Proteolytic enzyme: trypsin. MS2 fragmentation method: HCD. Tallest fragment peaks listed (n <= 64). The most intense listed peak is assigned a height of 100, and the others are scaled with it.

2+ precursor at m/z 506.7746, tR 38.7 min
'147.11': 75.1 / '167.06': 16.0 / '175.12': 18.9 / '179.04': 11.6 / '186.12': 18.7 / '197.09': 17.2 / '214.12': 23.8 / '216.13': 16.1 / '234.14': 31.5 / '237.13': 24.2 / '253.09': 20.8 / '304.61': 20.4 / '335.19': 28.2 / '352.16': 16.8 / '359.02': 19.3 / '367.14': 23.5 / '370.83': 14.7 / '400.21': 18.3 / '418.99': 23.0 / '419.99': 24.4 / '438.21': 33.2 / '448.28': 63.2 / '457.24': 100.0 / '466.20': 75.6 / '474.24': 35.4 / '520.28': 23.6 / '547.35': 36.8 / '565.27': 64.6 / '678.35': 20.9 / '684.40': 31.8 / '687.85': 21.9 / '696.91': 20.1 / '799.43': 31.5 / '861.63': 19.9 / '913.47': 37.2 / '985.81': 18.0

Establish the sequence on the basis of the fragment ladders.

With m/z 506.7746 and charge 2+, the precursor has a neutral mass of 1011.535 Da.

In the y series, reading runs from the C-terminus and begins at water plus a proton (19.018):
y1 147.11: +128.09 = K
y2 234.14: +87.03 = S
y3 335.19: +101.05 = T
y4 448.28: +113.09 = L/I
y5 547.35: +99.07 = V
y6 684.40: +137.05 = H
y7 799.43: +115.03 = D
y8 913.47: +114.04 = N
How far from the last y ion to MH+? 99.07 = V

b series, N-terminal residue first, counted from a proton (1.007):
b2 214.12: +213.11 = possibly G + R, or N + V (order not shown)
b4 466.20: +252.08 = possibly D + H (order not shown)
b5 565.27: +99.07 = V
b6 678.35: +113.08 = L/I
Subtracting water and the last b ion from MH+: 316.18 = an unassigned stretch

The matching peptide is VNDHVLTSK; 1011.535 Da is its calculated mass. Note that the steps do not separate L from I.

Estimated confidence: confident
Matched peaks:
y8^2: 457.24
b4: 466.20
y1: 147.11
b5: 565.27
y4: 448.28
y8: 913.47
y5: 547.35
a4: 438.21
y6: 684.40
y7: 799.43
y2: 234.14
y3: 335.19
int(HV): 237.13
b2: 214.12
int(NDH): 367.14
b6: 678.35
int(DH): 253.09
a2: 186.12
y7^2: 400.21
b2-NH3: 197.09
int(DHV): 352.16
y2-H2O: 216.13